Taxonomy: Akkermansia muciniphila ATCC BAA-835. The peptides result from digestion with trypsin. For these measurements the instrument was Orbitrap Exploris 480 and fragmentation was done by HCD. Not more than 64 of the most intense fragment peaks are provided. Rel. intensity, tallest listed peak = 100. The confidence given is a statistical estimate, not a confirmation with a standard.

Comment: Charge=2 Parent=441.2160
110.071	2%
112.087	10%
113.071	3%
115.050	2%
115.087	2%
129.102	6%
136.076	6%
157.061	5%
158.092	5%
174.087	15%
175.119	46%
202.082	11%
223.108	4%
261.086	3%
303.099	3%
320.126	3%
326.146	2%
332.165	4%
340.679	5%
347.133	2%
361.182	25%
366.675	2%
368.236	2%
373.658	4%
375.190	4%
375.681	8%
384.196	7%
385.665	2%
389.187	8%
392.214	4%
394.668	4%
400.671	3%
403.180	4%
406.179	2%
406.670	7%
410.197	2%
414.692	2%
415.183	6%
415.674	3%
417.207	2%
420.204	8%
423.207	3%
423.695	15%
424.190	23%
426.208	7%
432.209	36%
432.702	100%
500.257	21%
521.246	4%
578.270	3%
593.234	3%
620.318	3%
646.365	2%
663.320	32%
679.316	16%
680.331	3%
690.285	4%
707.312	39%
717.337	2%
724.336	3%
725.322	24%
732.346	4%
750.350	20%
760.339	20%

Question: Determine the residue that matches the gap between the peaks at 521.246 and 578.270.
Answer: A residue mass of 57.021, that of glycine (G), matches the observed gap of 57.024.

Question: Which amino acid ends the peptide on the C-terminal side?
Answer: Arginine [R].

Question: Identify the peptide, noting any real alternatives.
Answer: NSYRGER
Probability: 98%
Lower-ranked matches: nothing close

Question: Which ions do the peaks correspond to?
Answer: 432.702 (parent-NH3^2+) | 175.119 (y1) | 707.312 (b6) | 432.209 (parent-H2O^2+) | 663.320 (y5-NH3) | 361.182 (y3) | 500.257 (y4-NH3) | 750.350 (y6-NH3) | 679.316 (a6) | 174.087 (a2) | 202.082 (b2) | 112.087 (imm R-NH3) | 375.681 (y6-NH3^2+) | 384.196 (y6^2+) | 136.076 (imm Y) | 340.679 (y5^2+) | 158.092 (y1-NH3) | 690.285 (b6-NH3) | 521.246 (b4) | 332.165 (y5-NH3^2+) | 375.190 (y6-H2O^2+) | 578.270 (b5) | 347.133 (b3-H2O)

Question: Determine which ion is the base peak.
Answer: The peak at m/z 432.702 is the ion parent-NH3^2+, which here means the whole peptide after loss of ammonia.

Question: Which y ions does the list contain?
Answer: y1, y3, y5 and y6.

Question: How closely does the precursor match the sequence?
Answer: Theoretical m/z 441.2148; mass error +2.6 ppm.